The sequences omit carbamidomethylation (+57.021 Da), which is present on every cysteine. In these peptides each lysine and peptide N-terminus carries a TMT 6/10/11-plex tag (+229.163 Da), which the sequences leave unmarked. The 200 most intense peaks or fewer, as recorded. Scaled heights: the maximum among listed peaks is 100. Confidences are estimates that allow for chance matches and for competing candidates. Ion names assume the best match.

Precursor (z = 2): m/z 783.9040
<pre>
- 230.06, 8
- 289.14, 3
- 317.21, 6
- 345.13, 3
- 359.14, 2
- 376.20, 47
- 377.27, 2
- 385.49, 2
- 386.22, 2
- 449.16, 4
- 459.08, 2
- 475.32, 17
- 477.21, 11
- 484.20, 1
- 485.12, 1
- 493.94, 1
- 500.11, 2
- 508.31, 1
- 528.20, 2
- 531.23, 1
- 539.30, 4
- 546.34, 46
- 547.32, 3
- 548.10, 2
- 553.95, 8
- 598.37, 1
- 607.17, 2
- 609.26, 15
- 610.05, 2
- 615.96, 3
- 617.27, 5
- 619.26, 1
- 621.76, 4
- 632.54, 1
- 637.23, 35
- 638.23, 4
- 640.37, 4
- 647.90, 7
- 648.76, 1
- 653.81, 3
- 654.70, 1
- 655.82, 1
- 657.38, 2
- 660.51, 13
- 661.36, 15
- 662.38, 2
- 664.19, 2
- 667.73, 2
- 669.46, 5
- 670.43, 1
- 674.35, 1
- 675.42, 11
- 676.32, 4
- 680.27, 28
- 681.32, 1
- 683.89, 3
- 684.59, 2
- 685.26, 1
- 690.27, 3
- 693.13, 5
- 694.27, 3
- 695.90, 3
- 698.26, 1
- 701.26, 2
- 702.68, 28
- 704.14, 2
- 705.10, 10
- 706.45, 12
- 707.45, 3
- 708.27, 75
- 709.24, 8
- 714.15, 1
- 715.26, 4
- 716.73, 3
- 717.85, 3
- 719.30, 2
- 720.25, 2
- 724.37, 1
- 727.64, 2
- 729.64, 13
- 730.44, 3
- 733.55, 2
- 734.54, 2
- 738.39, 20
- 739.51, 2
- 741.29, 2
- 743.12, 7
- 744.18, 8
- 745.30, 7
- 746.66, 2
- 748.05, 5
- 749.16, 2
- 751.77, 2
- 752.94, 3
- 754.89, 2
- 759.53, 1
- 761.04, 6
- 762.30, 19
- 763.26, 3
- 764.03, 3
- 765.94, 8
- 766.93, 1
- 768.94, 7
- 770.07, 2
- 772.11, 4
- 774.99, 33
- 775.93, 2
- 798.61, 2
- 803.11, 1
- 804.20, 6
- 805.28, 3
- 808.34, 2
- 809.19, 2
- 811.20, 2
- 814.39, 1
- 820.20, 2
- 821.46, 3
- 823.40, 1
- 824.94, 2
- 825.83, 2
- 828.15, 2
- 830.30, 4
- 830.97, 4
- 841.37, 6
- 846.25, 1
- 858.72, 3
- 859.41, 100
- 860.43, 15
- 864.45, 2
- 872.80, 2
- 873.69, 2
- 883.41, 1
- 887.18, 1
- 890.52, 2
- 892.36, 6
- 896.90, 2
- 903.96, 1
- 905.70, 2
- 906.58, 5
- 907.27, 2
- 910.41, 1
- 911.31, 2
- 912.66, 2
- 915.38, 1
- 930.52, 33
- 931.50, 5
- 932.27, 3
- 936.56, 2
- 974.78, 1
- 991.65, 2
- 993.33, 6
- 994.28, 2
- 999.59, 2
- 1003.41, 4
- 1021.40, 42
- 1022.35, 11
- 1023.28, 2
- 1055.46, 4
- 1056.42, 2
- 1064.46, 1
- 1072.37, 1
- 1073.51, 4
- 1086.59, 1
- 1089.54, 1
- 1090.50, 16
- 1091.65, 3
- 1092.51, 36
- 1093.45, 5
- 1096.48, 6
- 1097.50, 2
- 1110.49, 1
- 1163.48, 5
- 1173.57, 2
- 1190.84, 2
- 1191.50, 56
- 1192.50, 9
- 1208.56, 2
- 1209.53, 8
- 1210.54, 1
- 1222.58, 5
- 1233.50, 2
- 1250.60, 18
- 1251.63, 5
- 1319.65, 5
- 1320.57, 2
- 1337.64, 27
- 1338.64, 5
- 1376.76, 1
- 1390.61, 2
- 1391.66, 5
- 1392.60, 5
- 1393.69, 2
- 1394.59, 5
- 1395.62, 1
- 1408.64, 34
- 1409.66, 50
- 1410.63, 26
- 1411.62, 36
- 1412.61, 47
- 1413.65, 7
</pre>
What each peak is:
376.20  y1
475.32  y2
546.34  y3
675.42  y4
762.30  y5
859.41  y6
930.52  y7
1090.50  y8
1250.60  y9
317.21  b1
477.21  b2
637.23  b3
708.27  b4
892.36  b6
1021.40  b7
1092.51  b8
1191.50  b9
657.38  y4-H2O
1073.51  y8-NH3
1233.50  y9-NH3
690.27  b4-H2O
1003.41  b7-H2O
1173.57  b9-H2O
289.14  a1
449.16  a2
609.26  a3
680.27  a4
774.99  precursor-H2O^2
377.27  y1+i
547.32  y3+i
638.23  b3+i
676.32  y4+i
709.24  b4+i
763.26  y5+i
860.43  y6+i
931.50  y7+i
1022.35  b7+i
1091.65  y8+i
1093.45  b8+i
1192.50  b9+i
1251.63  y9+i
ID: SCCAPSEAVK (high)
Elemental formula: C59[13C]8H113N15[15N]2O21S2
Error: -0.8 ppm
Share of listed intensity explained: 50%
Bonds covered: 9 of 9
Protein match: Nischarin (Nisch, Q80TM9)
Protein's organism: Mus musculus

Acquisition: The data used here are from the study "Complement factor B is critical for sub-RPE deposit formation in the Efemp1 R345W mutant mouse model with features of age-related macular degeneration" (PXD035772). Material from Mus musculus was analysed. enzyme=trypsin. Note that the data were acquired on Orbitrap Fusion Lumos with CID fragmentation. Expect fragment mass errors of up to 0.5 m/z.